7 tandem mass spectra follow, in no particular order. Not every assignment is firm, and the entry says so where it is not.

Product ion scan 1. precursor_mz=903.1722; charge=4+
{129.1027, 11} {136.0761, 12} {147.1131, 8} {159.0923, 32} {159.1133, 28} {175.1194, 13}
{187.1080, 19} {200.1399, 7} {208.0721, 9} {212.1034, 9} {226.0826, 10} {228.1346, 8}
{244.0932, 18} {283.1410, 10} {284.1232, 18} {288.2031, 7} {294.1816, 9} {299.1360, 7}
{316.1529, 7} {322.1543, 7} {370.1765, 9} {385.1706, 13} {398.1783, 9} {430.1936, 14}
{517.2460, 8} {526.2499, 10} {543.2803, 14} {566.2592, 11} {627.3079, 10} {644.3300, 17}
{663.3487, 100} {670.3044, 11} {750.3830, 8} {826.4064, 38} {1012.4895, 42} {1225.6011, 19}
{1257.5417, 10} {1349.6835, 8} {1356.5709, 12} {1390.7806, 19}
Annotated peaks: 147.1131 (y1) | 294.1816 (y2) | 663.3487 (y6) | 826.4064 (y7) | 1012.4895 (y8) | 1225.6011 (y11) | 187.1080 (b2) | 316.1529 (b3) | 430.1936 (b4) | 543.2803 (b5) | 644.3300 (b6) | 129.1027 (y1-H2O) | 526.2499 (b5-NH3) | 159.1133 (a2) | 200.1399 (int NI-CO) | 212.1034 (int NP) | 226.0826 (int EN-H2O) | 228.1346 (int NI) | 244.0932 (int EN) | 283.1410 (int PAN) | 284.1232 (int PAD) | 299.1360 (int PNS) | 385.1706 (int TPAD) | 566.2592 (int PADPAN) | 136.0761 (immonium Y) | 159.0923 (immonium W)
Best hit: SVENITPADPANPDSIEQVANEAGGVWYPNSAFK with a sodium ion in place of a proton (+21.982 Da); the site is not settled (possible)
Neutral mass: 3608.660 Da

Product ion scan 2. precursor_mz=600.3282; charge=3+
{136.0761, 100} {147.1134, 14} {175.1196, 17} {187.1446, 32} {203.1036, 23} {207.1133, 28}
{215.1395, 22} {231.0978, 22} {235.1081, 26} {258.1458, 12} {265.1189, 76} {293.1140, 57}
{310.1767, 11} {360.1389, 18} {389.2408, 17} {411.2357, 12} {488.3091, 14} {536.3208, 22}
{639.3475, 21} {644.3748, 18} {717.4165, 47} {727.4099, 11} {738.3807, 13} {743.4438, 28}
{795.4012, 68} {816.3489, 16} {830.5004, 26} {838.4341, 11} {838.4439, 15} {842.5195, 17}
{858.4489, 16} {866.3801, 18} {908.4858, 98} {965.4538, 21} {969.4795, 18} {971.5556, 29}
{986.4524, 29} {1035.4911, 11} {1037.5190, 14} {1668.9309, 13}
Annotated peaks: 147.1134 (y1) | 389.2408 (y3) | 488.3091 (y4) | 717.4165 (y6) | 830.5004 (y7) | 969.4795 (b8) | 258.1458 (y2-H2O)
Best hit: MPQK(cam)LDAQLTQVLEK (unlikely); or MPQKLD(cam)AQLTQVLEK (unlikely)
Neutral mass: 1797.963 Da

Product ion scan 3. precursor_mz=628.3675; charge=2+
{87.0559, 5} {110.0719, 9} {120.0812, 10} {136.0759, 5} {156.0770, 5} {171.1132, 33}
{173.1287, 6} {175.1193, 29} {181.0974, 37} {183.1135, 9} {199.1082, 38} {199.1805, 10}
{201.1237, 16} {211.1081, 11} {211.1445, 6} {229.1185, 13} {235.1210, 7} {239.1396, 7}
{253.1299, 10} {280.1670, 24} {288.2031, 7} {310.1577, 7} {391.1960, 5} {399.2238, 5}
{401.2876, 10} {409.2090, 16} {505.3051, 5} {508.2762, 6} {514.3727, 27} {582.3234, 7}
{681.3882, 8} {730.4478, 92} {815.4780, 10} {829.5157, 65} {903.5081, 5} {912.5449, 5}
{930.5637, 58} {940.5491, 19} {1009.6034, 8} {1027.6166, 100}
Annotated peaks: 175.1193 (y1) | 288.2031 (y2) | 401.2876 (y3) | 514.3727 (y4) | 730.4478 (y6) | 829.5157 (y7) | 930.5637 (y8) | 1027.6166 (y9) | 229.1185 (b2) | 912.5449 (y8-H2O) | 1009.6034 (y9-H2O) | 505.3051 (y9-H2O++) | 211.1081 (b2-H2O) | 409.2090 (b4-H2O) | 508.2762 (b5-H2O) | 201.1237 (a2) | 171.1132 (int TP-CO) | 181.0974 (int TP-H2O) | 199.1082 (int TP) | 399.2238 (int TPTV)
Best hit: (fo)-VTPTVTDIIIR (likely); or VT(fo)PTVTDIIIR (unlikely)
Organism: Sordaria macrospora; Neutral mass: 1254.720 Da

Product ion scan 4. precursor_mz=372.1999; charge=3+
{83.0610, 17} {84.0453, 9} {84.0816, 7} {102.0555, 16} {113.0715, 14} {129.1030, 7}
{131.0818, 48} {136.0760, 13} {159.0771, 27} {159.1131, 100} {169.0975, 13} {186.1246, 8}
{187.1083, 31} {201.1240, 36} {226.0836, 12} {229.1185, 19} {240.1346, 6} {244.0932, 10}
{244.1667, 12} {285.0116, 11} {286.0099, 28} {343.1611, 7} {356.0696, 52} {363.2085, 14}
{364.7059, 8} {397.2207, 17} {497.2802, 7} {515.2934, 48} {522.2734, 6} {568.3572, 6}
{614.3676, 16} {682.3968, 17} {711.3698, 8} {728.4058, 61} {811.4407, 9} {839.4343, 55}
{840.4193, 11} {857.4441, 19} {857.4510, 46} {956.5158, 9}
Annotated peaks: 244.1667 (y2) | 515.2934 (y4) | 614.3676 (y5) | 728.4058 (y6) | 364.7059 (y6++) | 857.4441 (y7) | 956.5158 (y8) | 522.2734 (y9++) | 159.0771 (b2) | 129.1030 (y1-H2O) | 497.2802 (y4-H2O) | 711.3698 (y6-NH3) | 839.4343 (y7-H2O) | 840.4193 (y7-NH3) | 240.1346 (b3-H2O) | 131.0818 (a2) | 343.1611 (int VEN) | 84.0453 (immonium E-H2O) | 84.0816 (immonium K-NH3) | 102.0555 (immonium E)
Best hit: ASVENVS(fo)RPK (probable)
Organism: Sordaria macrospora; Neutral mass: 1113.578 Da

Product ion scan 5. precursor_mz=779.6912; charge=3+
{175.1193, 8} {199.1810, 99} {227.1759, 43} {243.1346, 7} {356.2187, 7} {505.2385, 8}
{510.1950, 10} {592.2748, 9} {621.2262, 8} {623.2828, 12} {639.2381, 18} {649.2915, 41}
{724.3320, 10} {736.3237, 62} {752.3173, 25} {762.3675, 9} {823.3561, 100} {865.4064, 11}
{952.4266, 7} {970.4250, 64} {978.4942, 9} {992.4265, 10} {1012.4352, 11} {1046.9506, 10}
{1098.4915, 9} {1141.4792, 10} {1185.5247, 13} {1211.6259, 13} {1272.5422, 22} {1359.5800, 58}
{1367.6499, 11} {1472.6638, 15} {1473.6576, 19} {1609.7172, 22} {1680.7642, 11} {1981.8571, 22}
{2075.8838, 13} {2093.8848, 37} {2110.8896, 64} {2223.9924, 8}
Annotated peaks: 175.1193 (y1) | 505.2385 (y4) | 592.2748 (y5) | 649.2915 (y6) | 736.3237 (y7) | 823.3561 (y8) | 970.4250 (y9) | 1098.4915 (y10) | 1185.5247 (y11) | 1272.5422 (y12) | 1359.5800 (y13) | 1472.6638 (y14) | 1609.7172 (y15) | 1680.7642 (y16) | 1981.8571 (y19) | 2110.8896 (y20) | 2223.9924 (y21) | 227.1759 (b2) | 356.2187 (b3) | 865.4064 (b8) | 978.4942 (b9) | 1367.6499 (b13) | 2093.8848 (y20-NH3) | 1046.9506 (y20-H2O++) | 199.1810 (a2) | 243.1346 (int LE) | 1473.6576 (y14 13C)
Best hit: LLEGEDAHLSSSQFSSGSQSS(fo)R (possible); or LLEGEDAHLSSSQFSSGSQS(fo)SR (possible)
Organism: Homo sapiens; Neutral mass: 2336.052 Da

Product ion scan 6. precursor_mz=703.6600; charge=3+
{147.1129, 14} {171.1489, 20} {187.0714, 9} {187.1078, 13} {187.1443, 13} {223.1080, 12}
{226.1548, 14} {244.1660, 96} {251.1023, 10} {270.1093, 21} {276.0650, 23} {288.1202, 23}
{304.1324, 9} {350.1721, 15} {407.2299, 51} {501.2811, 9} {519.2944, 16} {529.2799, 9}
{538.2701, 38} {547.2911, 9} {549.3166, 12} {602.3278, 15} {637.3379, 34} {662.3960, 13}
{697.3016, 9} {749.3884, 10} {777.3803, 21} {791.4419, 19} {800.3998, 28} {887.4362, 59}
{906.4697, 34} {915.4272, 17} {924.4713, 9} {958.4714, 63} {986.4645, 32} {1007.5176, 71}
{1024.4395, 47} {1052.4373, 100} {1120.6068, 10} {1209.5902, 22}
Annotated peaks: 147.1129 (y1) | 244.1660 (y2) | 407.2299 (y3) | 538.2701 (y4) | 637.3379 (y5) | 800.3998 (y6) | 887.4362 (y7) | 958.4714 (y8) | 519.2944 (b5) | 777.3803 (b7) | 1052.4373 (b9) | 226.1548 (y2-H2O) | 501.2811 (b5-H2O) | 749.3884 (a7) | 1024.4395 (a9) | 187.1078 (int SV) | 223.1080 (int SY-CO) | 251.1023 (int SY) | 276.0650 (int C(cam)D) | 350.1721 (int SYV)
Best hit: KFGSVT(fo)EC(cam)DVASYVMYPK (possible); or KFGSVTEC(cam)DVAS(fo)YVMYPK (unlikely); or (fo)-KFGSVTEC(cam)DVASYVMYPK (unlikely); or KFGS(fo)VTEC(cam)DVASYVMYPK (unlikely)
Neutral mass: 2107.958 Da

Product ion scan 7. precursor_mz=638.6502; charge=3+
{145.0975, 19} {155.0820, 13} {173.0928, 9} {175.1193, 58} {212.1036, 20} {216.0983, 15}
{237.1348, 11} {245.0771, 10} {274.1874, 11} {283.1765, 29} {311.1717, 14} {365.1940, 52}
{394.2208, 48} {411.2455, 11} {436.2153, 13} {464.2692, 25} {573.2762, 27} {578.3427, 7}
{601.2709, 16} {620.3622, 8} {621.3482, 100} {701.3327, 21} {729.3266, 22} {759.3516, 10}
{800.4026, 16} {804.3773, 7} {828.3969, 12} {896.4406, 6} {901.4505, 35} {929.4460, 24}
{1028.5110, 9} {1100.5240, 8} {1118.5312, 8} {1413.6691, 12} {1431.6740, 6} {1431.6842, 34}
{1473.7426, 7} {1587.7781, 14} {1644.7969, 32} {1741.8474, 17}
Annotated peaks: 175.1193 (y1) | 436.2153 (y4) | 573.2762 (y5) | 701.3327 (y6) | 800.4026 (y7) | 929.4460 (y8) | 1028.5110 (y9) | 1431.6842 (y13) | 1587.7781 (y15) | 1644.7969 (y16) | 1741.8474 (y17) | 173.0928 (b2) | 1413.6691 (y13-H2O) | 155.0820 (b2-H2O) | 145.0975 (a2) | 212.1036 (int PGG) | 311.1717 (int PGGV) | 365.1940 (int VQH)
Best hit: TAPGGVSTTNVT(fo)VQHSSSR (possible); or TAPGGVS(fo)TTNVTVQHSSSR (unlikely); or TAPGGVSTT(fo)NVTVQHSSSR (unlikely); or TAPGGVST(fo)TNVTVQHSSSR (unlikely)
Neutral mass: 1912.929 Da

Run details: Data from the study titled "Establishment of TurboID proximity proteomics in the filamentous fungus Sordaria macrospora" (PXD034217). The material is from Sordaria macrospora. Peptides were produced with trypsin as the protease. Acquisition instrument: Q Exactive HF. Peaks come from MaxQuant's processed lists, in which most multiply charged fragments are given as 1+.